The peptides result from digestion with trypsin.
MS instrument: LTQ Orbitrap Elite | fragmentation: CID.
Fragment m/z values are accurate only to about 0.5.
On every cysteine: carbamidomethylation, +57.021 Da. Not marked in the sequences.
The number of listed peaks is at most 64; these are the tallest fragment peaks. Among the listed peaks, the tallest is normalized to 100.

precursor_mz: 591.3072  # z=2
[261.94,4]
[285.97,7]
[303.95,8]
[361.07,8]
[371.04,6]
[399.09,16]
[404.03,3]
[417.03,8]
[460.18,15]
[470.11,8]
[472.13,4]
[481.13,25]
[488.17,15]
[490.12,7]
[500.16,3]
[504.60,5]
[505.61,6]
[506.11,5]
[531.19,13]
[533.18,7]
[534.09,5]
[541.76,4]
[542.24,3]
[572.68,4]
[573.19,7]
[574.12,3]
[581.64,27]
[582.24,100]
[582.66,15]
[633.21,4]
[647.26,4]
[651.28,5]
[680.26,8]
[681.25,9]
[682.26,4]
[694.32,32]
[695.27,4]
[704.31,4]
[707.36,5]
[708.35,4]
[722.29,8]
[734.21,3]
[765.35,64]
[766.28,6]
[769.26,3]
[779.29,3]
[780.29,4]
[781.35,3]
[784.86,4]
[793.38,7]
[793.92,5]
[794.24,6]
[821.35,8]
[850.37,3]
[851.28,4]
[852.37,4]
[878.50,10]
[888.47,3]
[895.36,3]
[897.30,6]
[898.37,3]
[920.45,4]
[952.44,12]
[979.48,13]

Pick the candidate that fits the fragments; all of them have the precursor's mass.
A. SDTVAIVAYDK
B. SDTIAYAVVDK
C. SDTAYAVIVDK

Candidate B. Count the b and y ions that match: 8 for A, 16 for B and 11 for C.

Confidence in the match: very high, 99%
Explained peaks: 285.97 [b3-H2O], 303.95 [b3], 361.07 [y3], 399.09 [b4-H2O], 417.03 [b4], 460.18 [y4], 470.11 [b5-H2O], 488.17 [b5], 531.19 [y5], 582.24 [parent-H2O++], 633.21 [b6-H2O], 651.28 [b6], 694.32 [y6], 695.27 [y6 isotope], 704.31 [b7-H2O], 722.29 [b7], 765.35 [y7], 766.28 [y7 isotope], 793.38 [a8], 821.35 [b8], 878.50 [y8], 920.45 [b9], 979.48 [y9]